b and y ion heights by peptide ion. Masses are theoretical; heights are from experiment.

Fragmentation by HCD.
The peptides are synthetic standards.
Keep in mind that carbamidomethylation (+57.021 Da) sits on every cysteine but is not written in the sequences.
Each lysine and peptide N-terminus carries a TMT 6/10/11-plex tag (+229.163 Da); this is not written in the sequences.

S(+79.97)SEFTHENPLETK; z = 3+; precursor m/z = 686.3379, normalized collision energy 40
<376.276, 100> = y1
<397.169, 14> = b1
<408.755, 5> = y5++
<477.323, 73> = y2
<484.201, 3> = b2
<499.713, 21> = b6++
<564.234, 20> = b7++
<606.366, 73> = y3
<613.243, 28> = b3
<621.255, 9> = b8++
<760.312, 19> = b4
<816.503, 63> = y5
<861.359, 5> = b5
<930.546, 15> = y6
<1059.588, 4> = y7

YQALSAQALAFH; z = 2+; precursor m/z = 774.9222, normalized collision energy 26
<156.077, 100> = y1
<303.145, 58> = y2
<374.182, 26> = y3
<393.234, 5> = b1
<487.266, 5> = y4
<705.413, 11> = b4
<792.445, 5> = b5
<991.541, 5> = b7
<1062.578, 11> = b8
<1175.662, 11> = b9
<1246.699, 21> = b10
<1393.768, 11> = b11

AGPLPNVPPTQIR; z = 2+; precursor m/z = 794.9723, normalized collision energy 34
<175.119, 39> = y1
<288.203, 5> = y2
<301.207, 73> = b1
<356.211, 2> = y6++
<358.229, 58> = b2
<416.262, 5> = y3
<455.282, 13> = b3
<511.293, 5> = y9++
<517.309, 1> = y4
<568.366, 87> = b4
<614.362, 9> = y5
<644.872, 2> = y12++
<665.418, 2> = b5
<711.415, 100> = y6
<779.461, 54> = b6
<810.483, 13> = y7
<878.530, 68> = b7
<924.526, 6> = y8
<1021.579, 73> = y9
<1134.663, 4> = y10
<1173.683, 1> = b10
<1231.716, 16> = y11
<1288.737, 27> = y12
<1301.741, 2> = b11
<1414.826, 4> = b12

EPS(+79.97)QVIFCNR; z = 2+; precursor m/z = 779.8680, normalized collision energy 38
<175.119, 18> = y1
<289.162, 5> = y2
<359.213, 100> = b1
<449.193, 5> = y3
<456.266, 3> = b2
<596.261, 13> = y4
<709.345, 11> = y5
<808.413, 5> = y6
<850.391, 3> = b5
<936.472, 10> = y7

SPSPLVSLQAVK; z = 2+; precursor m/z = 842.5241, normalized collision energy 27
<317.202, 100> = b1
<376.276, 55> = y1
<475.344, 26> = y2
<501.287, 37> = b3
<546.381, 25> = y3
<592.384, 18> = y9++
<674.440, 23> = y4
<684.427, 47> = y11++
<711.424, 16> = b5
<787.524, 11> = y5
<810.492, 40> = b6
<874.556, 46> = y6
<897.524, 15> = b7
<973.624, 12> = y7
<1010.608, 11> = b8
<1138.667, 18> = b9
<1183.761, 30> = y9
<1209.704, 11> = b10
<1308.772, 26> = b11
<1367.846, 62> = y11

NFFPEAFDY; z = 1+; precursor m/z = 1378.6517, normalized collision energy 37
<297.108, 3> = y2
<344.213, 98> = b1
<491.282, 100> = b2
<638.350, 47> = b3
<735.403, 3> = b4
<741.309, 2> = y6
<864.445, 14> = b5
<935.482, 3> = b6
<1197.578, 1> = b8

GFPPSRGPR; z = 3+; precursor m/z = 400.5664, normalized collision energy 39
<175.119, 34> = y1
<243.151, 1> = y4++
<272.172, 6> = y2
<286.667, 2> = y5++
<287.192, 25> = b1
<329.193, 15> = y3
<335.193, 3> = y6++
<383.720, 25> = y7++
<434.260, 100> = b2
<436.253, 5> = b6++
<457.254, 4> = y8++
<464.764, 1> = b7++
<513.290, 9> = b8++
<531.313, 2> = b3
<572.326, 2> = y5
<628.366, 2> = b4
<669.379, 5> = y6
<715.398, 1> = b5
<766.432, 5> = y7

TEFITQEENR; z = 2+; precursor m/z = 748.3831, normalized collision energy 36
<175.119, 61> = y1
<289.162, 100> = y2
<331.218, 39> = b1
<418.204, 42> = y3
<460.260, 73> = b2
<547.247, 12> = y4
<607.329, 92> = b3
<675.306, 13> = y5
<720.413, 93> = b4
<776.353, 43> = y6
<821.461, 45> = b5
<889.437, 25> = y7
<949.519, 29> = b6
<1036.506, 54> = y8
<1078.562, 42> = b7
<1165.548, 39> = y9
<1207.604, 34> = b8
<1321.647, 28> = b9

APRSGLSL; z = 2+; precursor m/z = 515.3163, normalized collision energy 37
<132.102, 36> = y1
<219.134, 100> = y2
<301.207, 66> = b1
<321.200, 12> = b4++
<349.711, 17> = b5++
<398.260, 4> = b2
<406.253, 23> = b6++
<449.769, 60> = b7++
<476.271, 1> = y5
<554.361, 1> = b3
<632.373, 1> = y6
<698.415, 2> = b5
<729.425, 36> = y7
<811.499, 3> = b6
<898.531, 2> = b7

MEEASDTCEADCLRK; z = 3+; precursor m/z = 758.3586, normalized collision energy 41
<323.234, 3> = y3++
<361.211, 29> = b1
<376.276, 100> = y1
<403.249, 54> = y4++
<460.763, 3> = y5++
<490.253, 34> = b2
<496.281, 17> = y6++
<560.803, 3> = y7++
<619.296, 44> = b3
<640.818, 5> = y8++
<690.333, 30> = b4
<691.342, 31> = y9++
<777.365, 17> = b5
<792.371, 4> = y11++
<805.492, 20> = y4
<827.890, 6> = y12++
<892.392, 52> = b6
<920.518, 4> = y5
<949.400, 9> = b14++
<956.933, 4> = y14++
<991.556, 9> = y6
<993.440, 10> = b7
<1120.598, 6> = y7
<1153.470, 4> = b8
<1280.629, 6> = y8
<1282.513, 4> = b9
<1381.677, 8> = y9
<1468.577, 4> = b11
<1496.703, 4> = y10
<1583.735, 4> = y11

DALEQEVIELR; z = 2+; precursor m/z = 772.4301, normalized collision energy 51
<175.119, 72> = y1
<288.203, 43> = y2
<345.197, 100> = b1
<416.234, 77> = b2
<417.246, 9> = y3
<529.318, 62> = b3
<530.330, 11> = y4
<629.398, 5> = y5
<658.361, 62> = b4
<786.419, 32> = b5
<886.499, 2> = y7
<915.462, 18> = b6
<1199.663, 1> = y10

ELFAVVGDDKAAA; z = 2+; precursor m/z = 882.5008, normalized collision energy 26
<359.213, 64> = b1
<472.297, 65> = b2
<589.387, 100> = y4
<619.365, 64> = b3
<690.402, 58> = b4
<704.414, 62> = y5
<766.940, 40> = b10++
<789.471, 82> = b5
<802.458, 66> = b11++
<819.441, 14> = y6
<837.977, 97> = b12++
<876.462, 90> = y7
<888.539, 69> = b6
<945.561, 8> = b7
<975.531, 64> = y8
<1060.588, 28> = b8
<1074.599, 24> = y9
<1145.636, 27> = y10
<1175.615, 34> = b9
<1292.705, 17> = y11
<1405.789, 9> = y12

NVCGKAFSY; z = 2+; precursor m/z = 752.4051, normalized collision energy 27
<182.081, 1> = y1
<269.113, 3> = y2
<344.213, 37> = b1
<416.182, 1> = y3
<443.282, 32> = b2
<509.299, 32> = b5++
<544.818, 47> = b6++
<580.802, 1> = y8++
<603.312, 15> = b3
<618.352, 100> = b7++
<660.334, 4> = b4
<661.868, 95> = b8++
<844.477, 3> = y5
<901.498, 14> = y6
<1017.592, 2> = b5
<1061.529, 29> = y7
<1160.597, 20> = y8